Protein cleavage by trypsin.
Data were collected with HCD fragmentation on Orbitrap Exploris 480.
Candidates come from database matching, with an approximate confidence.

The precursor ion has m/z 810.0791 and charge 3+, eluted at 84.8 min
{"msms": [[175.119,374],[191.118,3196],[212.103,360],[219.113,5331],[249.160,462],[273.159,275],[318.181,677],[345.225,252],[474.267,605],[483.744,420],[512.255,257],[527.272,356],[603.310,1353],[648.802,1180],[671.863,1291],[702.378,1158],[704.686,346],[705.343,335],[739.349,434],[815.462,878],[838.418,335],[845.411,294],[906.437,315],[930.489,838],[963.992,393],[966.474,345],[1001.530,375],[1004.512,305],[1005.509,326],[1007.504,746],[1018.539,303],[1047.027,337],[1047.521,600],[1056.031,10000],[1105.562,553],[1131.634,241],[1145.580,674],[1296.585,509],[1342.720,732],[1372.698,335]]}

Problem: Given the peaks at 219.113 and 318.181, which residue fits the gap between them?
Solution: The residue mass of valine (V) is 99.068, which matches the gap of 99.068.

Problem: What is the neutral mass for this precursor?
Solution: (m/z − 1.00728) × 3 = 2427.215 Da.

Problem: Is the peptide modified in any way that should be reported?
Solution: The answer is no.

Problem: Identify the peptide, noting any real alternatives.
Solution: AFVPSWRPDVQGSADLVEEVAR
Conf.: very strong

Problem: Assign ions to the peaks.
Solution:
- 175.12: y1
- 191.12: a2
- 219.11: b2
- 318.18: b3
- 345.23: y3
- 474.27: y4
- 527.27: internal PSWR
- 603.31: y5
- 702.38: y6
- 739.35: internal PSWRPD
- 815.46: y7
- 930.49: y8
- 963.99: y17++
- 1001.53: y9
- 1007.50: y18++
- 1047.03: y19-H2O++
- 1047.52: y19-NH3++
- 1056.03: y19++
- 1105.56: y20++
- 1145.58: y11
- 1372.70: y13